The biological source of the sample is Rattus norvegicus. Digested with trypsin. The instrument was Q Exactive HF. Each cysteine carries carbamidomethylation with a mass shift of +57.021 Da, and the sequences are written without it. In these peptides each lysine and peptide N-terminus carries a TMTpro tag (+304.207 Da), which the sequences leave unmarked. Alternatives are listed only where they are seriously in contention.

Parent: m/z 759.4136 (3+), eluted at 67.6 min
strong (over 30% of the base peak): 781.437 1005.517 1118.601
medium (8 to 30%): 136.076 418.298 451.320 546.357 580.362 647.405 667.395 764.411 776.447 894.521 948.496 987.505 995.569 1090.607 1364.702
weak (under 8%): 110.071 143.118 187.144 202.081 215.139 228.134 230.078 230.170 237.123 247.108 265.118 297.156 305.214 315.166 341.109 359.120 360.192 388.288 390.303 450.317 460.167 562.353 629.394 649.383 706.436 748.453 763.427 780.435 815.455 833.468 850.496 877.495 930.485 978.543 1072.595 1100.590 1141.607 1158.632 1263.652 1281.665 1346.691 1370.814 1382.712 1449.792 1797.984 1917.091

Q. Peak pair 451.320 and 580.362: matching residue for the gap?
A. Difference 129.042, in line with glutamate (E) (residue mass 129.043).

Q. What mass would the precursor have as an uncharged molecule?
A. That works out to 2275.219 Da: (m/z − 1.00728) × 3.

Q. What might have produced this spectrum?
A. LQTEGDGIYTLNSEK (confident, 99%)

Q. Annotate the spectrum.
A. imm(Y) 136.076; internal-TL-CO 187.144; internal-NS 202.081; internal-TL 215.139; internal-LN 228.134; internal-GDG 230.078; internal-YT-CO 237.123; internal-YT-H2O 247.108; internal-YT 265.118; internal-LNS-H2O 297.156; cleaved tag 305.214; internal-LNS 315.166; internal-EGDG 359.120; a(1) 390.303; b(1) 418.298; y(1) 451.320; b(2) 546.357; y(2)-H2O 562.353; y(2) 580.362; b(3)-H2O 629.394; b(3) 647.405; y(3)-H2O 649.383; y(3) 667.395; a(4) 748.453; y(4)-H2O 763.427; y(4)-NH3 764.411; b(4) 776.447; y(4) 781.437; b(5)-H2O 815.455; b(5) 833.468; y(5)-NH3 877.495; y(5) 894.521; b(6)-H2O 930.485; b(6) 948.496; y(6)-NH3 978.543; b(7)-H2O 987.505; y(6) 995.569; b(7) 1005.517; a(8) 1090.607; b(8)-H2O 1100.590; b(8) 1118.601; y(7)-NH3 1141.607; y(7) 1158.632; b(9)-H2O 1263.652; b(9) 1281.665; b(10)-H2O 1364.702; b(10) 1382.712

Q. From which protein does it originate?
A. Haptoglobin (Hp, P06866), residues 58 to 72.